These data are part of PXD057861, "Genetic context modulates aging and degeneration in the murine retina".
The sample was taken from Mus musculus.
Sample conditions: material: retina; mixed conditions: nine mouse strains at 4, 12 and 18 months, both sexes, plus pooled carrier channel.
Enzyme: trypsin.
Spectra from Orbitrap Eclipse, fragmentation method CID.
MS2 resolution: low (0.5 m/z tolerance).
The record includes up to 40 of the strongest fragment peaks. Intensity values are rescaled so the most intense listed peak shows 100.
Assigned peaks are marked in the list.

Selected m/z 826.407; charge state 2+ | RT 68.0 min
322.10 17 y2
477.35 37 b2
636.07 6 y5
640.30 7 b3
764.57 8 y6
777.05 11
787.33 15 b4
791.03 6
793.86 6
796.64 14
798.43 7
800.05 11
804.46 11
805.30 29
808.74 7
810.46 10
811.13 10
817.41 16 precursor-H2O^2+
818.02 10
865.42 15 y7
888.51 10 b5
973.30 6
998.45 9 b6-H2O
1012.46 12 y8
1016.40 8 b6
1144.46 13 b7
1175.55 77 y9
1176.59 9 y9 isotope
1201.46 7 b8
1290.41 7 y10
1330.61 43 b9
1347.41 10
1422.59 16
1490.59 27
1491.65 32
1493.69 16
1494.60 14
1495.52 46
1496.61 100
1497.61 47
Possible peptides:
1. [TMTpro]-GDYFTQQGEFR (near certain, 99%)
Mods: a TMTpro tag on the N-terminus
Calculated mass: 1650.7963 Da
Bonds covered: 9 of 10
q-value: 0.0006
From protein: Dolichyl-diphosphooligosaccharide--protein glycosyltransferase subunit STT3B (Stt3b, Q3TDQ1)
Location: 690-700
Organism: Mus musculus
Observed mass: 1650.799 Da